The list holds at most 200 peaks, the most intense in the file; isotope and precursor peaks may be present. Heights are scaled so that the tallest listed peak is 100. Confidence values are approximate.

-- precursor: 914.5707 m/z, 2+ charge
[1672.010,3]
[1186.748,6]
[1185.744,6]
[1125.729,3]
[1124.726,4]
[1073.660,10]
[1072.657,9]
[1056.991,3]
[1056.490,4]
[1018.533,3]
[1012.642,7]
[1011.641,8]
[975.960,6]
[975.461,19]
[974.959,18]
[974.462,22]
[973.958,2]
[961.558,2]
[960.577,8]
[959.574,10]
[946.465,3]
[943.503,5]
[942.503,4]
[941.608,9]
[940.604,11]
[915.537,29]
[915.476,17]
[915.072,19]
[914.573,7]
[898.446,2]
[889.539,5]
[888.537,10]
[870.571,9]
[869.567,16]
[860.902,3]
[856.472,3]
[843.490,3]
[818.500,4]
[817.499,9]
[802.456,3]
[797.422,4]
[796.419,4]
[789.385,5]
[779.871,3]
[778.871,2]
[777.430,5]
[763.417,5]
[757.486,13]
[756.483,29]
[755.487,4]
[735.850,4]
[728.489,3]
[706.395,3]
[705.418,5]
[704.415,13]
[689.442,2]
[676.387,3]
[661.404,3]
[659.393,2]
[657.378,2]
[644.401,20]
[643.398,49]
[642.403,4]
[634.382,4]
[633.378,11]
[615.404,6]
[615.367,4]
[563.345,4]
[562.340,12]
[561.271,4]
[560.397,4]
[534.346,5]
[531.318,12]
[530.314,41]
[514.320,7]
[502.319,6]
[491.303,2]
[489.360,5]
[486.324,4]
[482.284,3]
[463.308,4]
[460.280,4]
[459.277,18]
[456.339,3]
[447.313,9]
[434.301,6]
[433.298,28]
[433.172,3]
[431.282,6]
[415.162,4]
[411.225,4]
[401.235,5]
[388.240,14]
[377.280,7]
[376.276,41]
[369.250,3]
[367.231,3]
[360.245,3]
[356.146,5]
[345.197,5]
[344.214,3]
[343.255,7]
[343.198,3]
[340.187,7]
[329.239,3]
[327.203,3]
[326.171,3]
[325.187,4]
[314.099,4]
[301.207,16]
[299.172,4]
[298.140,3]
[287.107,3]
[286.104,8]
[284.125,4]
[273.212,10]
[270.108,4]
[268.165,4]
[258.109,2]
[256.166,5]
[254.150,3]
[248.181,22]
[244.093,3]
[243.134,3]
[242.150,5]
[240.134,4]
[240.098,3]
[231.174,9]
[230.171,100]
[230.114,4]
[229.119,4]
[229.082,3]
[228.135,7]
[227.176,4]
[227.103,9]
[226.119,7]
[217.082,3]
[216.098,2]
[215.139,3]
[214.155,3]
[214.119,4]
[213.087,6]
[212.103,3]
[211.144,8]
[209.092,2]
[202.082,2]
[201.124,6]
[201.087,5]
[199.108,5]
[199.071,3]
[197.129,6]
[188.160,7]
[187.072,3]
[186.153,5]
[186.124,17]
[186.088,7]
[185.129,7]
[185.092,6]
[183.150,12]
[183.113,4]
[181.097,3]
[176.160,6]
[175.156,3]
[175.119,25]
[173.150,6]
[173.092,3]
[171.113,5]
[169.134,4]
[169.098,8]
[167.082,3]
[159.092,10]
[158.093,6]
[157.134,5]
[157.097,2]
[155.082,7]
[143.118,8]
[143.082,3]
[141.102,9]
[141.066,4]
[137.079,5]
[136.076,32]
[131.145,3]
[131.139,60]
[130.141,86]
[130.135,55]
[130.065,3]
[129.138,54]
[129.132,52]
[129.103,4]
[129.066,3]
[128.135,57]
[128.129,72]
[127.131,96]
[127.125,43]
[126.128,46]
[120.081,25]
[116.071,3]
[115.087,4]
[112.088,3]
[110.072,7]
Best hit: (tmt)-ASAALILAALAAEGK(tmt) (99%)
Modifications: a TMT 6/10/11-plex tag on the N-terminus and a TMT 6/10/11-plex tag on K15; Theoretical neutral mass: 1827.1235 Da; Cleavages seen: 14 of 14; Measured neutral mass: 1827.127 Da; Order taken from the database: none
Ions assigned: 376.276 y1 | 433.298 y2 | 562.340 y3 | 633.378 y4 | 704.415 y5 | 817.499 y6 | 888.537 y7 | 959.574 y8 | 1072.657 y9 | 1185.744 y10 | 301.207 b1 | 388.240 b2 | 459.277 b3 | 530.314 b4 | 643.398 b5 | 756.483 b6 | 869.567 b7 | 940.604 b8 | 1011.641 b9 | 1124.726 b10 | 615.367 y4-H2O | 273.212 a1 | 360.245 a2 | 431.282 a3 | 502.319 a4 | 615.404 a5 | 728.489 a6 | 914.573 p++ | 212.103 SAA-H2O internal | 230.114 SAA internal | 240.098 AEG-H2O internal | 256.166 AAL internal | 258.109 AEG internal | 327.203 AALA internal | 343.198 SAAL internal | 369.250 AALI internal | 230.171 cleaved tag | 126.128 tag reporter | 127.125 tag reporter | 127.131 tag reporter | 128.129 tag reporter | 128.135 tag reporter | 129.132 tag reporter | 129.138 tag reporter | 130.135 tag reporter | 130.141 tag reporter | 131.139 tag reporter | 131.145 tag reporter | 231.174 cleaved tag M+1 | 377.280 y1 M+1 | 434.301 y2 M+1 | 460.280 b3 M+1 | 531.318 b4 M+1 | 563.345 y3 M+1 | 634.382 y4 M+1 | 644.401 b5 M+1 | 705.418 y5 M+1 | 757.486 b6 M+1 | 818.500 y6 M+1 | 870.571 b7 M+1 | 889.539 y7 M+1 | 941.608 b8 M+1 | 960.577 y8 M+1 | 1012.642 b9 M+1 | 1073.660 y9 M+1 | 1125.729 b10 M+1 | 1186.748 y10 M+1

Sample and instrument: Sample origin: Synechococcus elongatus PCC 7942 = FACHB-805. Sample details: strain: PCC 7942. Proteins were subjected to digestion with trypsin. These spectra were measured on Q Exactive HF.